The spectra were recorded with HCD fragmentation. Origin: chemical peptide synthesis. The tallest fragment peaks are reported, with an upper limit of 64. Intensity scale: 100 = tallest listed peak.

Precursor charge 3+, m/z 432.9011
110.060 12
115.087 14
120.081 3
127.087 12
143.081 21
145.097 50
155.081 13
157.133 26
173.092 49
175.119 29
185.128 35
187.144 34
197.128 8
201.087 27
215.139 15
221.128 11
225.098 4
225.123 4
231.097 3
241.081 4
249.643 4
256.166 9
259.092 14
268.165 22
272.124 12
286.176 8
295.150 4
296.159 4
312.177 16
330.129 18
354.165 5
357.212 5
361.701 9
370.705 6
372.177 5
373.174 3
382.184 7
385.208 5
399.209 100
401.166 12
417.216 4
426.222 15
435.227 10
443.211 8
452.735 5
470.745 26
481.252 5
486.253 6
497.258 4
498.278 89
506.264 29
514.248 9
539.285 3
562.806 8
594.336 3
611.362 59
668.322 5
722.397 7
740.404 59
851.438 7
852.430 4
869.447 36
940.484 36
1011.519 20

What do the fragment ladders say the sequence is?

The precursor ion at m/z 432.9011 carries charge 3+, so its neutral mass is 1295.681 Da.

Take water plus a proton (19.018) as the start and read the y series from the C-terminus:
y1 175.119: +156.101 = R
y2 312.177: +137.058 = H
y3 399.209: +87.032 = S
y4 498.278: +99.069 = V
y5 611.362: +113.084 = L/I
y6 740.404: +129.042 = E
y7 869.447: +129.043 = E
y8 940.484: +71.037 = A
y9 1011.519: +71.035 = A
Gap from the last y ion to MH+: 285.17 = residues left unassigned

b fragments, read from the N-terminus, starting with one proton (1.007):
b2 173.092: +172.085 = a gap that could be A + T
b3 286.176: +113.084 = L/I
b4 357.212: +71.036 = A

Reading, N- to C-terminus: <172.085>LAAEELVSHR (unresolved stretches are given as masses). Read L as L or I.

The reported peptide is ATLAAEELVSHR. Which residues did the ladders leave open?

172.085 = AT (calculated 172.085)
The whole peptide comes to 1295.683 Da, against 1295.681 measured.

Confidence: firm, 99%
Ion assignments:
- 115.087: int AA-CO
- 143.081: int AA
- 145.097: a2
- 155.081: b2-H2O
- 157.133: int LA-CO
- 173.092: b2
- 175.119: y1
- 185.128: int LA
- 187.144: int TL-CO
- 197.128: int TL-H2O
- 201.087: int AE
- 215.139: int TL
- 225.098: int SH
- 231.097: int EE-CO
- 241.081: int EE-H2O
- 249.643: y4++
- 256.166: int LAA
- 259.092: int EE
- 268.165: b3-H2O
- 272.124: int AAE
- 286.176: b3
- 295.150: y2-NH3
- 312.177: y2
- 330.129: int AEE
- 354.165: int EEL-H2O
- 357.212: b4
- 361.701: y6-H2O++
- 370.705: y6++
- 372.177: int EEL
- 382.184: y3-NH3
- 385.208: int LAAE
- 399.209: y3
- 401.166: int AAEE
- 426.222: y7-H2O++
- 435.227: y7++
- 443.211: int AEEL
- 470.745: y8++
- 481.252: y4-NH3
- 497.258: y9-H2O++
- 498.278: y4
- 506.264: y9++
- 539.285: b6-H2O
- 562.806: y10++
- 594.336: y5-NH3
- 611.362: y5
- 668.322: b7-H2O
- 722.397: y6-H2O
- 740.404: y6
- 851.438: y7-H2O
- 869.447: y7
- 940.484: y8
- 1011.519: y9